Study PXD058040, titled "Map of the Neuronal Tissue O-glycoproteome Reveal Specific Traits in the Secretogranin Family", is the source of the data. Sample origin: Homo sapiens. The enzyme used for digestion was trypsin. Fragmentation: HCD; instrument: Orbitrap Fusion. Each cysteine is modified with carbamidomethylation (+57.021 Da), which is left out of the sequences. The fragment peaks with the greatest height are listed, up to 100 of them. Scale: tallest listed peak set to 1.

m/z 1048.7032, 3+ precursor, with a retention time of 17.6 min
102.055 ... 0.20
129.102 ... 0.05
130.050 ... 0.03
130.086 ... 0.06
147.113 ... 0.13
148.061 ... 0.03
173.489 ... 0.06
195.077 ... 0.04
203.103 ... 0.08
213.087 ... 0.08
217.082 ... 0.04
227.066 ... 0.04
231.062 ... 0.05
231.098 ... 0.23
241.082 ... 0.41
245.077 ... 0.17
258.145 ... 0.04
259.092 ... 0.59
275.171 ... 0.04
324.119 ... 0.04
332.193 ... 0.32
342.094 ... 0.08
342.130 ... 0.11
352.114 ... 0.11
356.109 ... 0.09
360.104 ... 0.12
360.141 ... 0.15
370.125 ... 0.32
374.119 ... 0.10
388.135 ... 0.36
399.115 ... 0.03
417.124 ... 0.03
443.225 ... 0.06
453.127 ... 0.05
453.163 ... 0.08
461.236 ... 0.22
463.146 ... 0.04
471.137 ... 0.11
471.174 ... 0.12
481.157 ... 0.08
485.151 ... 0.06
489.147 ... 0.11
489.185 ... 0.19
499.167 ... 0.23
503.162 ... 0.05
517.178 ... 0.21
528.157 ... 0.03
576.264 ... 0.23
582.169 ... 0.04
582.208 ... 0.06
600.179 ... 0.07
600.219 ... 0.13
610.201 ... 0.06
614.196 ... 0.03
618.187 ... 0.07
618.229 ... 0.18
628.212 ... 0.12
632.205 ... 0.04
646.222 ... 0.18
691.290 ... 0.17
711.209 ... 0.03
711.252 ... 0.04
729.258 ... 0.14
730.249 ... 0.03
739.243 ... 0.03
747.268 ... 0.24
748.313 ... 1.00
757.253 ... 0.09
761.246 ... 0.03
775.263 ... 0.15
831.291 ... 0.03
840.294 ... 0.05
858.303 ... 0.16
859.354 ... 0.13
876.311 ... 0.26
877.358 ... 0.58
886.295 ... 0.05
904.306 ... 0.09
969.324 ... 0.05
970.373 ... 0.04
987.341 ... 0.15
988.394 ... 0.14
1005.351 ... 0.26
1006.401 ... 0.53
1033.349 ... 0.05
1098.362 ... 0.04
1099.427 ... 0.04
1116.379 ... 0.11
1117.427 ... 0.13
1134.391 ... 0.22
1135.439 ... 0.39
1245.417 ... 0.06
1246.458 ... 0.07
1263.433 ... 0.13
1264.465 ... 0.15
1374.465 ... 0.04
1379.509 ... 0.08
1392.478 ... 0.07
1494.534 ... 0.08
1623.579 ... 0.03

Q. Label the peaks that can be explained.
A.
147.113	y1
275.171	y2
332.193	y3
461.236	y4
576.264	y5
691.290	y6
748.313	y7
877.358	y8
1006.401	y9
1135.439	y10
1379.509	y12
1494.534	y13
1623.579	y14
231.098	b2
360.141	b3
489.185	b4
618.229	b5
747.268	b6
876.311	b7
1005.351	b8
1134.391	b9
1263.433	b10
1392.478	b11
129.102	y1-H2O
130.086	y1-NH3
258.145	y2-NH3
443.225	y4-H2O
988.394	y9-H2O
1117.427	y10-H2O
213.087	b2-H2O
342.130	b3-H2O
471.174	b4-H2O
600.219	b5-H2O
729.258	b6-H2O
858.303	b7-H2O
987.341	b8-H2O
1116.379	b9-H2O
1374.465	b11-H2O
203.103	a2
217.082	ED-CO internal
227.066	ED-H2O internal
231.062	DD internal
241.082	EE-H2O internal
245.077	ED internal
259.092	EE internal
342.094	EDD-H2O internal
356.109	EED-H2O internal
360.104	EDD internal
370.125	EEE-H2O internal
374.119	EED internal
388.135	EEE internal
417.124	EGDD internal
489.147	EEDD internal
503.162	EEED internal
517.178	EEEE internal
102.055	immonium E

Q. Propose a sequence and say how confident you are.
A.
- TEEEEEEEEEEEEDDEEEEGDDEGQK | very high

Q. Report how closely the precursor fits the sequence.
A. Using the theoretical m/z of 1048.7028, one obtains an error of +0.4 ppm.

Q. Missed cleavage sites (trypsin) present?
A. None were missed.